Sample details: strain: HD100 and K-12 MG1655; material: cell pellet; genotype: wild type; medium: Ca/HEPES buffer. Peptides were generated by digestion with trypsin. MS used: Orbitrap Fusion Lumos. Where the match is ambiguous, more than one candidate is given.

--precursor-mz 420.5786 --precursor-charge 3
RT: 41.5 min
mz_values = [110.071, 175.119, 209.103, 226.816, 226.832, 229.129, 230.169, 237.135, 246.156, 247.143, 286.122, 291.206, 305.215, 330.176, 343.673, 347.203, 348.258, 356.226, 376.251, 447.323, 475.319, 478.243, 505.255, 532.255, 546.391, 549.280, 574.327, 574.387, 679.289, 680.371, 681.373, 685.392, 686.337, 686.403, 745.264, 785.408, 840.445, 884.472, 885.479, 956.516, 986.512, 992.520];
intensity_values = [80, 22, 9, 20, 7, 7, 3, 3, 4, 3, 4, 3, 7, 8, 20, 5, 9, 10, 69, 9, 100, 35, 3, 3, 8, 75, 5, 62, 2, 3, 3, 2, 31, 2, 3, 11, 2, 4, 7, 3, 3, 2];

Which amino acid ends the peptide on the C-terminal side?
R = arginine.

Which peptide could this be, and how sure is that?
(+304.21)-AVVHAMTAR
Estimated confidence: confident
Alternatives: -

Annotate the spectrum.
ion	m/z
y1 +R	175.119
y2 +A	246.156
y3 +T	347.203
y4 +M	478.243
y5 +A	549.280
y6 +H	686.337
y6^2+	343.673
y7 +V	785.408
y8 +V	884.472
b1 +(+304.21)-A	376.251
b2 +V	475.319
b3 +V	574.387
b4^2+ +H	356.226
y2-NH3	229.129
y3-NH3	330.176
y5-NH3	532.255
a1	348.258
a2	447.323
a3	546.391
internal HA	209.103
internal VH	237.135
imm(H)	110.071
cleaved tag	305.215

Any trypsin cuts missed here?
No, none.

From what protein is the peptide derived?
RNA-binding protein KhpA (khpA, Q6MLG2), residues 84 to 92.